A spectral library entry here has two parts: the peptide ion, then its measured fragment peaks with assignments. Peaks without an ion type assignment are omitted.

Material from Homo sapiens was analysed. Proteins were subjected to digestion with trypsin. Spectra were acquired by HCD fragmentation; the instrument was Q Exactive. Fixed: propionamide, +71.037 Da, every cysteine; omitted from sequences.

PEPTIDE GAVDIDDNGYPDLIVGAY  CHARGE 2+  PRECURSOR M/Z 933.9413
1345.596 (22) "b13"
1328.564 (9) "b13-NH3"
1232.508 (28) "b12"
1020.425 (25) "b10"
1003.410 (20) "b10-NH3"
1002.415 (12) "b10-H2O"
857.359 (8) "b9"
840.338 (11) "b9-NH3"
538.325 (9) "int. PDLIV"
456.247 (14) "b5"
439.256 (24) "int. PDLI"
409.208 (16) "y4"
343.161 (21) "b4"
326.171 (47) "int. PDL"
310.141 (18) "y3"
270.181 (10) "int. IVG"
253.118 (35) "y2"
228.134 (42) "b3"
182.081 (100) "y1"
136.076 (69) "imm Y"
129.066 (13) "b2"
ID confidence: 0.99

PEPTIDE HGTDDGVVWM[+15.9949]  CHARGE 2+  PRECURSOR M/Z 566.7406
781.348 (45) "b8"
753.353 (23) "a8"
682.279 (63) "b7"
654.283 (32) "a7"
583.209 (16) "b6"
526.186 (11) "b5"
352.133 (69) "y2"
288.135 (10) "y2-CH4SO"
195.089 (15) "b2"
166.053 (100) "y1"
159.092 (93) "imm W"
110.072 (65) "imm H"
102.055 (20) "y1-CH4SO"
ID confidence: 0.99